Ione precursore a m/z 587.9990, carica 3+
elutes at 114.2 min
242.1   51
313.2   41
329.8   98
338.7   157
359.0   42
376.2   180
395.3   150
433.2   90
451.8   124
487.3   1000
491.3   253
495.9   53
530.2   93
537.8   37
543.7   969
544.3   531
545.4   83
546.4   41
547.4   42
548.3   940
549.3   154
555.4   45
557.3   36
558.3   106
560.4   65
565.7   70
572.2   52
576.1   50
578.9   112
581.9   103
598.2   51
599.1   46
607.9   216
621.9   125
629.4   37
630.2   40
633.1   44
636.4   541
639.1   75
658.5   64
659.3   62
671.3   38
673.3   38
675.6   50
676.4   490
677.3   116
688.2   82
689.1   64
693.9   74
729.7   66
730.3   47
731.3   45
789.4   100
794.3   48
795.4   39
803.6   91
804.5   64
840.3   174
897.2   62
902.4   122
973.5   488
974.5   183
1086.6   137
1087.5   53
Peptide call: [TMT6plex]-LMEADIAIQGDK[TMT6plex] (confidence 99%)
Calculated mass: 1760.9748 Da
Mass error: +0.2 ppm
Protein's organism: Homo sapiens
Measured neutral mass: 1760.975 Da
Order not shown by the fragments: L1-I6
Peak labels:
| m/z | ion |
|---|---|
| 338.7 | y(4)(2+) |
| 376.2 | y(1) |
| 395.3 | y(5)(2+) or b(5)(2+) |
| 451.8 | b(6)(2+) |
| 487.3 | y(7)(2+) or b(7)(2+) |
| 491.3 | y(2) |
| 530.2 | y(3)-H2O |
| 543.7 | b(8)(2+) |
| 548.3 | y(3) |
| 549.3 | y(3) iso1 |
| 607.9 | b(9)(2+) |
| 636.4 | b(10)(2+) |
| 676.4 | y(4) |
| 677.3 | y(4) iso1 |
| 693.9 | b(11)(2+) |
| 789.4 | y(5) |
| 902.4 | b(6) |
| 973.5 | b(7) or y(7) |
| 1086.6 | b(8) |
| 1087.5 | b(8) iso1 |

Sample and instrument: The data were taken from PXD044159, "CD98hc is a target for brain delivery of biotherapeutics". Sample: Homo sapiens. Protease for the digest: trypsin. The instrument in this experiment was Orbitrap Fusion; ions were fragmented by CID. Low-resolution MS/MS; allow 0.5 m/z on fragment masses.